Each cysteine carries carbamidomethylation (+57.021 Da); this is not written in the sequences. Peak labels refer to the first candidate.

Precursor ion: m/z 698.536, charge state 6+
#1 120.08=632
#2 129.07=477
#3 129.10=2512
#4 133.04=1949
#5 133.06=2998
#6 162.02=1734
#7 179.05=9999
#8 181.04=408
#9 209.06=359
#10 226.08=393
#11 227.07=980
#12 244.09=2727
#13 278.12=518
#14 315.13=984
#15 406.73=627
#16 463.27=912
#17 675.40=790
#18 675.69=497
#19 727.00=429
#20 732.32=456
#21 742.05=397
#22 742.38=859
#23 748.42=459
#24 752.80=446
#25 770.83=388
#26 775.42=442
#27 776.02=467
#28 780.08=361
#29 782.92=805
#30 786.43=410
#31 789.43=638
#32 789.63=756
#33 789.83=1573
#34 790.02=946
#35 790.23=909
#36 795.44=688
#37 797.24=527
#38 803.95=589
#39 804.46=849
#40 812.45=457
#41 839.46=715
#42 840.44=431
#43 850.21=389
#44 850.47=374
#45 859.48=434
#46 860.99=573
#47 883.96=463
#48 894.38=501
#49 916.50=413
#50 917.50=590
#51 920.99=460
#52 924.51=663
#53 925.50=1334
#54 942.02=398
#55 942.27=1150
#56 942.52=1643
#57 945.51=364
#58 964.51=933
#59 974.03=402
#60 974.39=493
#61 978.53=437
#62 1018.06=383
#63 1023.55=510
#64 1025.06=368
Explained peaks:
120.08,Imm-F
129.07,GA internal
133.04,Imm-C(cam)
179.05,y1
226.08,b2-H2O
227.07,b2-NH3
244.09,b2
278.12,y2
315.13,b3
406.73,y7²⁺
463.27,y8²⁺
742.05,y20³⁺
742.38,y20³⁺ 13C
782.92,y14-H2O²⁺
812.45,y7
840.44,y15²⁺
883.96,y16²⁺
916.50,b16-H2O²⁺
925.50,b16²⁺
Proposed peptide: DQALELRKYFKSLGAEIAEEKSPKGIEDDLHKIVGVC - 90%
Modified residues: only the fixed ones
Molecular formula: C185H301N49O59S
Share of listed intensity explained: 44%
Order not shown by the fragments: D1-Q2, L4-E16, A18-K21, P23-D29, H31-G35

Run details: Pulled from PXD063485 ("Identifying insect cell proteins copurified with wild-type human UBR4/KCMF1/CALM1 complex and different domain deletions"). Derived from Trichoplusia ni. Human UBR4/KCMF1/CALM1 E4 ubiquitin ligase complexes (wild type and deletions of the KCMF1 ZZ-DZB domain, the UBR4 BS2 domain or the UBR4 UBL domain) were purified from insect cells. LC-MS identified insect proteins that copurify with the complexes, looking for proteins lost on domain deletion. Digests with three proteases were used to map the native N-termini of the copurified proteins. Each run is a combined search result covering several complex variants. Experimental condition: strain: High Five cells; material: purified recombinant human UBR4/KCMF1/CALM1 complex with copurified insect proteins; extract: HisTrap affinity and size-exclusion purification. Proteins were proteolysed with Asp-N. Mass spectrometer: Orbitrap Exploris 480. Fragmentation method: HCD.